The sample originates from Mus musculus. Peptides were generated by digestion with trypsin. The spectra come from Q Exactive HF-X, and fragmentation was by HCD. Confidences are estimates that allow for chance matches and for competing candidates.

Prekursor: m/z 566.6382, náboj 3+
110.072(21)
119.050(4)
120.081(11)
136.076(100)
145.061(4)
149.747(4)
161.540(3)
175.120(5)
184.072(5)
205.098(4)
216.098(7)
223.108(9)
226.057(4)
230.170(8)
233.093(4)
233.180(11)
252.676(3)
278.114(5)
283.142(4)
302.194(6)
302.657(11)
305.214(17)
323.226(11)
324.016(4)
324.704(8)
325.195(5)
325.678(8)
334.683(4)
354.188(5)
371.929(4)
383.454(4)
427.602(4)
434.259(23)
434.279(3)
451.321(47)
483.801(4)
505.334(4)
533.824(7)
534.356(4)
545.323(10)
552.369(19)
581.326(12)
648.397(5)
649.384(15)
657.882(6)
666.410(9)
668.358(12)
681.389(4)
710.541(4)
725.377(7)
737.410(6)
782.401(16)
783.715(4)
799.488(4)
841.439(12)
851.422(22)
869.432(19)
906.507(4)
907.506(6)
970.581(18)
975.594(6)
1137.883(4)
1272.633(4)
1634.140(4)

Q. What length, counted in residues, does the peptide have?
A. Its length is 10 residues.

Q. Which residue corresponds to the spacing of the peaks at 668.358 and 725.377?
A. The difference is 57.019, which corresponds to glycine (G), residue mass 57.021.

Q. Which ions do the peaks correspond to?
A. 120.081 -> F immonium, 136.076 -> Y immonium, 145.061 -> int. SG, 216.098 -> int. NT, 278.114 -> int. YN, 305.214 -> intact tag, 324.704 -> y3-18^2, 325.195 -> y3-17^2, 434.259 -> b1, 451.321 -> y1, 534.356 -> y2-18, 552.369 -> y2, 581.326 -> b2, 648.397 -> y3-18, 649.384 -> y3-17, 666.410 -> y3, 668.358 -> b3, 725.377 -> b4, 782.401 -> b5, 841.439 -> a6, 851.422 -> b6-18, 869.432 -> b6

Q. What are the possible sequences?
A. [TMTpro]-EFSGGSYNTK[TMTpro], high

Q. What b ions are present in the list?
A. b1, b2, b3, b4, b5 and b6.